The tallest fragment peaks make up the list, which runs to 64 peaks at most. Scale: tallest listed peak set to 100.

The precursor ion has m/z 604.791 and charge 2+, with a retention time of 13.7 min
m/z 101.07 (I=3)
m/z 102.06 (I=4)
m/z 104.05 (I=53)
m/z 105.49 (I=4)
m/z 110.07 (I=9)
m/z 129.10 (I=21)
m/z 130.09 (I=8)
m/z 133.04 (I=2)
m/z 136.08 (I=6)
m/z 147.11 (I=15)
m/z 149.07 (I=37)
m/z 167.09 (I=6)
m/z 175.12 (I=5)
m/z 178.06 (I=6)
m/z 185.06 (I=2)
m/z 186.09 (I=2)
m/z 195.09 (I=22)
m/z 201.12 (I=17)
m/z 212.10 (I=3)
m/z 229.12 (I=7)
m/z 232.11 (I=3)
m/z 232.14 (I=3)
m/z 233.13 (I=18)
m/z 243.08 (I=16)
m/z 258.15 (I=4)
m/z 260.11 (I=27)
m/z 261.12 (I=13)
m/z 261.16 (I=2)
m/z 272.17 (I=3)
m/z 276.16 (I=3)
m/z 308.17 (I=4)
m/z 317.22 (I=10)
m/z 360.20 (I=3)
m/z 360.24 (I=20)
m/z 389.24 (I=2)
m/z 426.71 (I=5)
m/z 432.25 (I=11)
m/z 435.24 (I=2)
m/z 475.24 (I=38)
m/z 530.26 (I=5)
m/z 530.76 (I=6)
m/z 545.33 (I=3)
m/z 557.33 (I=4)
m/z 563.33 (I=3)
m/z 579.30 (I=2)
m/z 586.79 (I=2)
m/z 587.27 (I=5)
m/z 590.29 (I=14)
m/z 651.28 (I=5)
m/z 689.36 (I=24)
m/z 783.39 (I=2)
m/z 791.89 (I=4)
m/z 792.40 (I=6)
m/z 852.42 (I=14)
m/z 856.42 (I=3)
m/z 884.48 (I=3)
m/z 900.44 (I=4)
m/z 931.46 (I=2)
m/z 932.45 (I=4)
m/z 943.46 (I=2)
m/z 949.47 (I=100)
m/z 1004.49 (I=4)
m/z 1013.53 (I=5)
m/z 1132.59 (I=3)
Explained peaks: 949.47 (y8), 104.05 (Imm-M), 475.24 (y8^2), 260.11 (b2), 689.36 (y6), 360.24 (y3), 233.13 (internal PY-CO), 243.08 (b2-NH3), 852.42 (y7), 590.29 (y5), 261.12 (internal PY), 530.76 (y9-NH3^2), 136.08 (Imm-Y), 175.12 (y1), 530.26 (y9-H2O^2), 426.71 (y7^2), 932.45 (y8-NH3), 101.07 (Imm-Q), 232.11 (a2), 232.14 (y2), 931.46 (y8-H2O)
Possible sequences:
#1 MQPYVDDKGR - confident, 99%
Explained intensity: 59%
Backbone bonds with an ion: 7 of 9
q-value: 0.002
Protein: Spectrin alpha chain, non-erythrocytic 1-like (LOC116308157, A0A6P8J9G7)
Another precursor seems to contribute: GHLDNNPALEK (2+, m/z 604.31): 147.11 (y1), 195.09 (b2), 276.16 (y2), 308.17 (b3), 389.24 (y3), 557.33 (y5), 651.28 (b6), 900.44 (y8), 1013.53 (y9)

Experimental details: Sample origin: Actinia fragacea. Conditions of this sample: extract: SDT buffer protein extract, trypsin digest. Peptides were generated by digestion with trypsin. Mass spectrometer Q Exactive HF, fragmentation HCD.